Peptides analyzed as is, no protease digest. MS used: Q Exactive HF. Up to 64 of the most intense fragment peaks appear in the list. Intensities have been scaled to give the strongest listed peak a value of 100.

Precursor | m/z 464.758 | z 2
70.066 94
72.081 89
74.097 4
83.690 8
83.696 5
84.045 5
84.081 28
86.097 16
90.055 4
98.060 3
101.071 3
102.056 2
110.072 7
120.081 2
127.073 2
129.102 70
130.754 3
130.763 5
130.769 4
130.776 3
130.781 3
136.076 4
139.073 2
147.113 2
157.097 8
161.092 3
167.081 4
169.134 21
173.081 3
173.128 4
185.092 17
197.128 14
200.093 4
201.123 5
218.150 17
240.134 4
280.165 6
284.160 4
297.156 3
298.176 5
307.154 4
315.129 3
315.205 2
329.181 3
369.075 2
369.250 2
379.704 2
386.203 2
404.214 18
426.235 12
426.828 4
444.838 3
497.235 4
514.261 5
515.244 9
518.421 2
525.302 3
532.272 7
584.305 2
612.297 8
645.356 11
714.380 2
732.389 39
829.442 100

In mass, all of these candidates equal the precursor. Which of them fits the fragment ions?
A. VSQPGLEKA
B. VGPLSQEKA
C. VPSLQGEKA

Selected: C, VPSLQGEKA.

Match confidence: very strong, 99%
Fragment ions: 90.055 y_1 | 218.150 y_2 | 404.214 y_4 | 532.272 y_5 | 645.356 y_6 | 732.389 y_7 | 829.442 y_8 | 197.128 b_2 | 284.160 b_3 | 525.302 b_5 | 201.123 y_2-NH3 | 329.181 y_3-H2O | 386.203 y_4-H2O | 514.261 y_5-H2O | 515.244 y_5-NH3 | 714.380 y_7-H2O | 169.134 a_2 | 157.097 int(PS-CO) | 167.081 int(PS-H2O) | 185.092 int(PS) | 280.165 int(PSL-H2O) | 298.176 int(PSL) | 315.129 int(QGE) | 426.235 int(PSLQ) | 612.297 int(PSLQGE) | 70.066 immonium P | 72.081 immonium V | 84.045 immonium E-H2O | 84.081 immonium K-NH3 | 86.097 immonium L/I | 101.071 immonium Q | 102.056 immonium E